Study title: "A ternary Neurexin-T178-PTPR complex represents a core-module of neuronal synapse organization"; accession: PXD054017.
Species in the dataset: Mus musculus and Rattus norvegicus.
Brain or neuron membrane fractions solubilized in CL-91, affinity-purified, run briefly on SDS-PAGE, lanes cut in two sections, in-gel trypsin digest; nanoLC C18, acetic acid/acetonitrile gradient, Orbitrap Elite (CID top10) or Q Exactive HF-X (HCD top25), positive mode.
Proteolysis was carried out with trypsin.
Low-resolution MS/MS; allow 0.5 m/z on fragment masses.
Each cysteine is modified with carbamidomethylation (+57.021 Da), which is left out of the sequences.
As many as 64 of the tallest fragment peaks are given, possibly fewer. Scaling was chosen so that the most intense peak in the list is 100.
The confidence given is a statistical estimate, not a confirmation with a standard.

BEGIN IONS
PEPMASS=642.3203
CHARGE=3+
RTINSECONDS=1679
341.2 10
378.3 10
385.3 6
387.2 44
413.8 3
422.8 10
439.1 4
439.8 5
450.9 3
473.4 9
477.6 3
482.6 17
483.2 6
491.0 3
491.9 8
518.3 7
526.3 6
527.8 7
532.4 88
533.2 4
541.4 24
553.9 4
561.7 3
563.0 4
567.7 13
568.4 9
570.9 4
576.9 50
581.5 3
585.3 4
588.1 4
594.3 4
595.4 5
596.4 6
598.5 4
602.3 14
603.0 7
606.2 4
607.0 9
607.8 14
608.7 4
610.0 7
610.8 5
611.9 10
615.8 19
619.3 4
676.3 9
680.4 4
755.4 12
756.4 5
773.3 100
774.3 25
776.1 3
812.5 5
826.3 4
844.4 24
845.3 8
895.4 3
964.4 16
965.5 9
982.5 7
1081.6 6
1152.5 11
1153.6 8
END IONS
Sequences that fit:
#1 TPAAGPGQGTGSVAPGTNTQR, very likely
Calculated monoisotopic mass: 1923.9399 Da
Error: -0.4 ppm
Intensity explained: 68%
Backbone bonds with an ion: 9 of 20
Taxon: Mus musculus
Order not fixed by the main ion series: T1-A4, G5-Q8, G9-G11, N18-R21
Annotated peaks: 341.2 b4, 387.2 y7(2+) or y3-NH3, 422.8 y8(2+), 491.9 b12(2+), 518.3 y4, 532.4 b13-H2O(2+), 541.4 b13(2+), 567.7 b14-H2O(2+), 576.9 b14(2+), 602.3 y5-NH3, 619.3 y5, 676.3 y6, 680.4 b8, 755.4 y16-H2O(2+) or y7-H2O, 773.3 y7, 774.3 y7 iso1, 844.4 y8, 845.3 y8 iso1, 895.4 b11, 964.4 b12-H2O, 965.5 b12-H2O iso1, 982.5 b12, 1081.6 b13, 1152.5 b14, 1153.6 b14 iso1